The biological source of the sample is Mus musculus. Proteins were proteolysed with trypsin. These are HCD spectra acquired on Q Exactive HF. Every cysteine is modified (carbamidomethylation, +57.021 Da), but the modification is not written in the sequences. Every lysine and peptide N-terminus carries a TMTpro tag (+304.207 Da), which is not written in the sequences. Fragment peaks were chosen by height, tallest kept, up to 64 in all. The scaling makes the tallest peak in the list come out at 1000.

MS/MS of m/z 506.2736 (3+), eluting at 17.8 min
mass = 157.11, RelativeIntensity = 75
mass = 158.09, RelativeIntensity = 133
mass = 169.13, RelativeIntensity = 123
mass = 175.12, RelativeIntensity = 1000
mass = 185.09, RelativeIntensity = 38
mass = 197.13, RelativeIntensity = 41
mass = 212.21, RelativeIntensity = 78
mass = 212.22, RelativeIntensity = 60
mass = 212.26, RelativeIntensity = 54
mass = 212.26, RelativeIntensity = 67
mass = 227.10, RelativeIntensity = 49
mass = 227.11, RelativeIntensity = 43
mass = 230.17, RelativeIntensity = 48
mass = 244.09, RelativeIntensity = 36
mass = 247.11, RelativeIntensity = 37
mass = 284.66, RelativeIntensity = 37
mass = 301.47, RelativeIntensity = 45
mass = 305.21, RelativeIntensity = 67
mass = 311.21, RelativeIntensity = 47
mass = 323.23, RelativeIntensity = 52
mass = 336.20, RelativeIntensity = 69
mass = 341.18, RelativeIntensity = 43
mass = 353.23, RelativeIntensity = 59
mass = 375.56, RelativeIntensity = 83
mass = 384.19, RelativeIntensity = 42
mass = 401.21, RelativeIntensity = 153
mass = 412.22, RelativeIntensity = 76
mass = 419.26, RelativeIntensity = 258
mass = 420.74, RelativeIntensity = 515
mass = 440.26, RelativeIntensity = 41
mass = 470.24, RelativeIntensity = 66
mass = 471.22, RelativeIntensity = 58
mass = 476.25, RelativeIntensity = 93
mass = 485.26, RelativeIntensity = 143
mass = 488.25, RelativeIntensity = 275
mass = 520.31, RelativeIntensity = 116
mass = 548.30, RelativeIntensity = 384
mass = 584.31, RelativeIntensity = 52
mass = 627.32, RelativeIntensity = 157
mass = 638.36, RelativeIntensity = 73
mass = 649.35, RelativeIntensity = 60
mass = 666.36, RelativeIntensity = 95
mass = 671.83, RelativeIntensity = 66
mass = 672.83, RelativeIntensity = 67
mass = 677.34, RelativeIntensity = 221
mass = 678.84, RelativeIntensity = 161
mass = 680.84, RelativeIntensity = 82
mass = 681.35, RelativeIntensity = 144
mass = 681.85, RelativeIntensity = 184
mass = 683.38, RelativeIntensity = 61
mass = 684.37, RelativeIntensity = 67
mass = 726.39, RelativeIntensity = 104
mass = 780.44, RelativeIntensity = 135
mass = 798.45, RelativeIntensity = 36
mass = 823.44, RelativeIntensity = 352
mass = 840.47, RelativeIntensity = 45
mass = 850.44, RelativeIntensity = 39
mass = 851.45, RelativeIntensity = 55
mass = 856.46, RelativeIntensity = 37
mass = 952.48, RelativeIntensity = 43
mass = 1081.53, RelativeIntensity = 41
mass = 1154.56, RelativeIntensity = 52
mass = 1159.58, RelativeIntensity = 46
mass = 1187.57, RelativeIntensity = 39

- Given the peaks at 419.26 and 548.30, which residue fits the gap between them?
  A residue mass of 129.04, that of glutamate (E), matches the observed gap of 129.04.

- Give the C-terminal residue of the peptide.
  R, arginine.

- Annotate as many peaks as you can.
  175.12 -> y1+, 401.21 -> y3+, 488.25 -> y4+, 840.47 -> y7+, 420.74 -> y7++, 485.26 -> y8++, 419.26 -> b1+, 548.30 -> b2+, 677.34 -> b3+, 157.11 -> y1-H2O+, 158.09 -> y1-NH3+, 384.19 -> y3-NH3+, 470.24 -> y4-H2O+, 471.22 -> y4-NH3+, 627.32 -> y5-NH3+, 726.39 -> y6-NH3+, 823.44 -> y7-NH3+, 412.22 -> y7-NH3++, 952.48 -> y8-NH3+, 476.25 -> y8-H2O++, 1081.53 -> y9-NH3+, 520.31 -> a2+, 649.35 -> a3+, 169.13 -> internal-PV-CO, 185.09 -> internal-SP, 197.13 -> internal-PV, 227.10 -> internal-EP, 353.23 -> internal-PVR, 440.26 -> internal-PVRS, 666.36 -> internal-PVRSPE, 305.21 -> cleaved tag

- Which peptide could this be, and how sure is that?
  1. NEEPVRSPER (very strong)

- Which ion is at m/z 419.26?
  Peak at m/z 419.26, assigned b1+: the first residue (N), charge 1+.